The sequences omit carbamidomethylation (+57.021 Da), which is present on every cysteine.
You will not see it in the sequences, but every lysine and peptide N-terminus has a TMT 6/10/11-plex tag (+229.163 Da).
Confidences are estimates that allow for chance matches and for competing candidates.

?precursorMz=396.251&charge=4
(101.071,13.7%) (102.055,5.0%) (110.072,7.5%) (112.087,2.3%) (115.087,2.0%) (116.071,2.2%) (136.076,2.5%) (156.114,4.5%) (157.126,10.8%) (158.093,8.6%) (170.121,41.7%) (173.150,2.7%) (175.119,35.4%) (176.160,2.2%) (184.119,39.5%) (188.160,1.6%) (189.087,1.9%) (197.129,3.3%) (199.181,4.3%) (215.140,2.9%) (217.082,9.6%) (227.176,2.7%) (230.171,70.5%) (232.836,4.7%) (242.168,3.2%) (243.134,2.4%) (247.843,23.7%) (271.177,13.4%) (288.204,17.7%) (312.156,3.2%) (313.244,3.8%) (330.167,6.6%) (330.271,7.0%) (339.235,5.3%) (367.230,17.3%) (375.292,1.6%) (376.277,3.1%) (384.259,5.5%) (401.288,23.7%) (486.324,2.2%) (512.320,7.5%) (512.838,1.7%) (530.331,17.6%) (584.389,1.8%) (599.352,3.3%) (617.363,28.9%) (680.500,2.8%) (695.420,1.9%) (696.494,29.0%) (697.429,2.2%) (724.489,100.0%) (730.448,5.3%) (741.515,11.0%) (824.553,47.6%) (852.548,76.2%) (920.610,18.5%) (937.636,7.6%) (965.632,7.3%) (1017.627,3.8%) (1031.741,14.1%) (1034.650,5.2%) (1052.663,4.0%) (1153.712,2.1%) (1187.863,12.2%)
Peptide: HKQLSELLR [confident]
Chemical formula: C65[13C]8H126N18[15N]2O18; Monoisotopic mass: 1580.9768 Da; Explained intensity: 77%; Bonds covered: 8 of 8; Residues the ladder does not order: none
Assignments: 724.489 = b2; 852.548 = b3; 230.171 = whole tag; 824.553 = a3; 184.119 = b1^2; 175.119 = y1; 696.494 = a2; 617.363 = y5; 401.288 = y3; 288.204 = y2; 530.331 = y4; 367.230 = b1; 101.071 = immonium Q; 271.177 = y2-17; 217.082 = SE internal; 158.093 = y1-17; 937.636 = a4; 512.320 = y4-18; 110.072 = immonium H; 965.632 = b4; 330.167 = LSE internal; 384.259 = y3-17; 339.235 = a1; 730.448 = y6; 1034.650 = b5-18; 102.055 = immonium E; 199.181 = LL-28 internal; 1052.663 = b5; 599.352 = y5-18; 242.168 = b2^3; 312.156 = LSE-18 internal; 215.140 = EL-28 internal; 227.176 = LL internal; 243.134 = EL internal; 112.087 = immonium R-17; 486.324 = KQ internal; 189.087 = SE-28 internal

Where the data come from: Source species: Homo sapiens. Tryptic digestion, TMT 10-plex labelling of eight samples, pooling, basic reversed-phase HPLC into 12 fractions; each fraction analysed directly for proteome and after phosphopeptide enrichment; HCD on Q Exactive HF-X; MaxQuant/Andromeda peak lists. Experimental condition: strain: iPSC line with NKX2-1 GFP and SFTPC tdTomato reporters; material: iPSC-derived alveolar epithelial type 2 cells; genotype: doxycycline-inducible KRAS G12D in AAVS1; extract: whole proteome; tmt mix: doxycycline vs vehicle. The proteins had been digested by trypsin. The mass spectrometer was Q Exactive HF-X. Peaks come from MaxQuant's processed lists, in which most multiply charged fragments are given as 1+.